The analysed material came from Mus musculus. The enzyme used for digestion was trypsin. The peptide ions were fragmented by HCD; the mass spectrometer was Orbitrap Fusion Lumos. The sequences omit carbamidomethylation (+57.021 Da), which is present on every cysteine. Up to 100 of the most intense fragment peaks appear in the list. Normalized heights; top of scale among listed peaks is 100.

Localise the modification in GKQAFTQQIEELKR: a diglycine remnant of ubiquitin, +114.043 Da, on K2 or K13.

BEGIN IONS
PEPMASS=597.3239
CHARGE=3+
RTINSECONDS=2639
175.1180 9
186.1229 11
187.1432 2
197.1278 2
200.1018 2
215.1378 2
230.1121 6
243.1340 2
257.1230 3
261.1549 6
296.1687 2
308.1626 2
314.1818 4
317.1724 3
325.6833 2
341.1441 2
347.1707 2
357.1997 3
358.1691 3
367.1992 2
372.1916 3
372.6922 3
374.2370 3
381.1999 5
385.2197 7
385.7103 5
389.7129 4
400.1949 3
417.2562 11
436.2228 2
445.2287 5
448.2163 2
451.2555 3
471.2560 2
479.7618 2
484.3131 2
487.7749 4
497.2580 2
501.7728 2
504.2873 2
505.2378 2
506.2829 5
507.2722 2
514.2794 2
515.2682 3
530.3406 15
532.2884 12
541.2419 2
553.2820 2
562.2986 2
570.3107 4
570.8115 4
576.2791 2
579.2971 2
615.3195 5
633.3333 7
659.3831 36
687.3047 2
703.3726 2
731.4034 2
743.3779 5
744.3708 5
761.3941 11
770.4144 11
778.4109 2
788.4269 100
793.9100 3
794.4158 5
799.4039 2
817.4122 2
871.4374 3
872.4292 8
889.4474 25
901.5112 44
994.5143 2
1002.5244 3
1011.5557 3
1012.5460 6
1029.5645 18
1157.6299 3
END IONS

K13, not K2, is consistent with y4 at 659.3831, y5 at 788.4269 and y6 at 901.5112. The site turns out to be K13: GKQAFTQQIEELK[+114.0429]R.

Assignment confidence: almost certain
Explained peaks:
175.1180	y1
186.1229	b2
200.1018	int QA
215.1378	int IE-CO
230.1121	int TQ
243.1340	int IE
257.1230	int QQ
296.1687	b3-H2O
308.1626	b6-H2O 2+
314.1818	b3
317.1724	b6 2+
347.1707	int QAF
358.1691	int TQQ
372.1916	b7-H2O 2+
372.6922	b7-NH3 2+
381.1999	b7 2+
385.2197	b4
385.7103	y5-H2O 2+
417.2562	y2
436.2228	b8-H2O 2+
445.2287	b8 2+
448.2163	int QAFT
451.2555	y6 2+
471.2560	int TQQI
501.7728	b9 2+
505.2378	int FTQQ
506.2829	y7-H2O 2+
514.2794	b5-H2O
515.2682	b5-NH3
530.3406	y3
532.2884	b5
570.3107	y8-H2O 2+
570.8115	y8-NH3 2+
615.3195	b6-H2O
633.3333	b6
659.3831	y4
703.3726	y10 2+
743.3779	b7-H2O
744.3708	b7-NH3
761.3941	b7
770.4144	y5-H2O
788.4269	y5
793.9100	y12-H2O 2+
794.4158	y12-NH3 2+
871.4374	b8-H2O
872.4292	b8-NH3
889.4474	b8
901.5112	y6
1002.5244	b9
1011.5557	y7-H2O
1012.5460	y7-NH3
1029.5645	y7
1157.6299	y8